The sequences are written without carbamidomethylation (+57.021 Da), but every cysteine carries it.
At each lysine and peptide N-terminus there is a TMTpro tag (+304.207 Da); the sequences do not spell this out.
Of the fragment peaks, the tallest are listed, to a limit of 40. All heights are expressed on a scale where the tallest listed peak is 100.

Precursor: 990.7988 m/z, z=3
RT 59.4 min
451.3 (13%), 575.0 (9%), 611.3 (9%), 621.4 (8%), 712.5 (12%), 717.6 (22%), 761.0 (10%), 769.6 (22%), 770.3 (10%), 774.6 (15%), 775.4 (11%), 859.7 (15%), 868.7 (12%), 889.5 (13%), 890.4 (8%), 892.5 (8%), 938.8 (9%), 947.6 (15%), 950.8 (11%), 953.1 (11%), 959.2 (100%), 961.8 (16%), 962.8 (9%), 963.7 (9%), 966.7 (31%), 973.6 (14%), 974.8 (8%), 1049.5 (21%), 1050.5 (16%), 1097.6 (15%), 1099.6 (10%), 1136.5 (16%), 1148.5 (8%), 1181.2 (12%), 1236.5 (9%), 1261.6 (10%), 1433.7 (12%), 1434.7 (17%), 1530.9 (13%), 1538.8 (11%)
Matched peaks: 451.3 -> y1 +K; 611.3 -> y2 +C; 889.5 -> y4 +DY; 1049.5 -> y5 +C; 1433.7 -> y8 +PTW; 717.6 -> y8^2; 575.0 -> b7^2; 712.5 -> b9^2 +FQ; 769.6 -> b10^2 +N; 868.7 -> b12^2 +PT; 961.8 -> b13^2 +W; 774.6 -> y9^2 or y3; 890.4 -> y4 iso1; 1050.5 -> y5 iso1
Proposed peptide: HSFQDTQFQNPTWCDYCK
Confidence: near certain, 99%
Modifications: only the fixed ones
Chemical formula: C119[13C]14H190N30[15N]4O39S2
Precursor error: +0.8 ppm
Explained intensity: 34%
Protein: PDZ domain-containing protein 8 (PDZD8, Q8NEN9)
Residues: 841-858
Precursor neutral mass: 2969.375 Da

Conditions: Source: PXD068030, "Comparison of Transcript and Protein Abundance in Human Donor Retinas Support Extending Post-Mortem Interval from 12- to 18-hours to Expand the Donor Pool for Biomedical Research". Source organism: Homo sapiens. Sample conditions: material: retina (macular punch inferior to fovea); mixed in multiplex: post-mortem interval 12 h and 18 h, 7 donors; fraction: high pH fraction 27% acetonitrile. Digestion of the proteins employed trypsin. MS2 spectra: CID, acquired on Orbitrap Eclipse. MS2 resolution: low (0.5 m/z tolerance).